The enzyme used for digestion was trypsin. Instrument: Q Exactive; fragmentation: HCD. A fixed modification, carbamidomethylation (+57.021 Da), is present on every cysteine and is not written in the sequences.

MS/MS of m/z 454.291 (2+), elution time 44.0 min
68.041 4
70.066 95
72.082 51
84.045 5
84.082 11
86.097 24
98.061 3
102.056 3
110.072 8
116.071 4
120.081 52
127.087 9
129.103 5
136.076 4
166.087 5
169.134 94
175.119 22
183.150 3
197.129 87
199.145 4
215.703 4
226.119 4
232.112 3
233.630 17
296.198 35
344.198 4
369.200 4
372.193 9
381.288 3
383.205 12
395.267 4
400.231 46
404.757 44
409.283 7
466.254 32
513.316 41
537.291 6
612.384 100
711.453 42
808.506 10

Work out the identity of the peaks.
70.066 [imm. P] | 72.082 [imm. V] | 84.045 [imm. Q-17] | 86.097 [imm. L/I] | 169.134 [a2] | 175.119 [y1] | 197.129 [b2] | 199.145 [VV internal] | 226.119 [PQ internal] | 296.198 [b3] | 383.205 [y3-17] | 395.267 [b4] | 400.231 [y3] | 404.757 [y7^2+] | 409.283 [PVVL internal] | 513.316 [y4] | 612.384 [y5] | 711.453 [y6] | 808.506 [y7]

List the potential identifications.
1. VPVVLPQR, 0.99

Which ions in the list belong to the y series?
y1, y3, y4, y5, y6 and y7.

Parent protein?
L-lysine 2,3-aminomutase (ablA, Q6LYX4), residues 214 to 221.